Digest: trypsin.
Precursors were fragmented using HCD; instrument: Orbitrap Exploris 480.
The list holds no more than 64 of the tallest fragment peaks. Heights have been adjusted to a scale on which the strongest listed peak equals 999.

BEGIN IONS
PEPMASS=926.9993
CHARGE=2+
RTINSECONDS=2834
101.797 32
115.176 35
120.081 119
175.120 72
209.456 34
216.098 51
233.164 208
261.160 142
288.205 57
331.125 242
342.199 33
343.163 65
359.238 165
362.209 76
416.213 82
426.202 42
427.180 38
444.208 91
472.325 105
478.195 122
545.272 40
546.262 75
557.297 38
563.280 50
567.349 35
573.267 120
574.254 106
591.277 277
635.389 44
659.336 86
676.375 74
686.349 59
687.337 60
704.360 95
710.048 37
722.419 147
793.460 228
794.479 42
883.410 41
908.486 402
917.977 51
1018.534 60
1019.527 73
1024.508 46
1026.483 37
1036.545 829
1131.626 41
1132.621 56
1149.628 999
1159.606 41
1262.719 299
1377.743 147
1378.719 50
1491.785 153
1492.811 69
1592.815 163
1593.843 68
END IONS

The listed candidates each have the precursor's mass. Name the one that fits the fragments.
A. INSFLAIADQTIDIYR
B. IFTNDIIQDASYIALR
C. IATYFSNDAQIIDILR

Choose B, IFTNDIIQDASYIALR. How many b and y ions does each candidate match? 2 for A, 17 for B and 2 for C.

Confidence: high, 99%
Ions assigned:
y1: 175.120
y2: 288.205
y3: 359.238
y4: 472.325
y5: 635.389
y6: 722.419
y7: 793.460
y8: 908.486
y9: 1036.545
y10: 1149.628
y11: 1262.719
y12: 1377.743
y13: 1491.785
b2: 261.160
b3: 362.209
b5: 591.277
b6: 704.360
y9-H2O: 1018.534
y9-NH3: 1019.527
y10-H2O: 1131.626
b5-H2O: 573.267
b5-NH3: 574.254
b6-H2O: 686.349
b6-NH3: 687.337
a2: 233.164
a5: 563.280
int(TN): 216.098
int(TND): 331.125
int(NDI): 343.163
int(TNDI): 444.208
int(FTND): 478.195
immonium F: 120.081
y10-H2O 13C: 1132.621